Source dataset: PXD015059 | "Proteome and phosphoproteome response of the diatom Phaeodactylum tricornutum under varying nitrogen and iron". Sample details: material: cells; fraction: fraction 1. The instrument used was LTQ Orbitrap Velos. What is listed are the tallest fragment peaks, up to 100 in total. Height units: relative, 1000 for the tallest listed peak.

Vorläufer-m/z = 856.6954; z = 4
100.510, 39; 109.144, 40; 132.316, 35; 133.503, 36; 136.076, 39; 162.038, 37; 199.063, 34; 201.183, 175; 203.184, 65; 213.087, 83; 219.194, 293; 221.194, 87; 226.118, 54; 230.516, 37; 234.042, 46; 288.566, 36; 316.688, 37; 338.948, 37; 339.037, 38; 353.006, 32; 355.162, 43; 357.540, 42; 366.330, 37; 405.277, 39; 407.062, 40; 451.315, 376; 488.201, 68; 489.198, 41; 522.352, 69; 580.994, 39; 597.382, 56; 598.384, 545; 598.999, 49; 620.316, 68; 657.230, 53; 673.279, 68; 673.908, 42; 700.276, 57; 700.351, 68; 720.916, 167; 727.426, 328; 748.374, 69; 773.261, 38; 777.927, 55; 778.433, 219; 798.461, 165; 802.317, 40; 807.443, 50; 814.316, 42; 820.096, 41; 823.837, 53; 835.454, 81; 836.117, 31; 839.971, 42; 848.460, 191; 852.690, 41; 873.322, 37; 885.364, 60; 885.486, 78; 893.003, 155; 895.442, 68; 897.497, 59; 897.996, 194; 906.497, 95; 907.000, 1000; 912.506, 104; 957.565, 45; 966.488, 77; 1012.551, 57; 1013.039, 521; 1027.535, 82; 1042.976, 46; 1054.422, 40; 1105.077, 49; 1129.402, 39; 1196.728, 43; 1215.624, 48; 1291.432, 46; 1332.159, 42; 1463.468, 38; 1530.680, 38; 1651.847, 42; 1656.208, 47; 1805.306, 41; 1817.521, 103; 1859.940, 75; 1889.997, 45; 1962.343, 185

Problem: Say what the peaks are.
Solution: 451.315 is y1 +K[iTRAQ8plex]; 598.384 is y2 +F; 727.426 is y3 +E; 798.461 is y4 +A; 912.506 is y5 +N; 1027.535 is y6 +D; 700.351 is y10++; 620.316 is b3 +[iTRAQ8plex]-AED; 748.374 is b4 +Q; 895.442 is b5 +F; 720.916 is b7++ +LK[iTRAQ8plex]; 778.433 is b8++ +D; 907.000 is b11++ +GTV; 1013.039 is b13++ +PD; 1105.077 is b15++ +PS; 848.460 is b10-H2O++; 897.996 is b11-H2O++; 213.087 is int. PD; 488.201 is int. PSSTD; 489.198 is int. PSSTD M+1

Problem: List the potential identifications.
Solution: [iTRAQ8plex]-AEDQFLK[iTRAQ8plex]DGTVPDPSSTDNAEFK[iTRAQ8plex]
How sure: 99%

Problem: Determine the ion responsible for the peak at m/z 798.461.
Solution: The signal at m/z 798.461 is annotated y4: the last 4 residues (AEFK), charge 1+.

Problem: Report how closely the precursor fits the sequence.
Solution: Theoretical m/z 856.6975; mass error -2.5 ppm.

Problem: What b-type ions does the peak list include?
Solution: b3, b4, b5, b7, b8, b11, b13 and b15.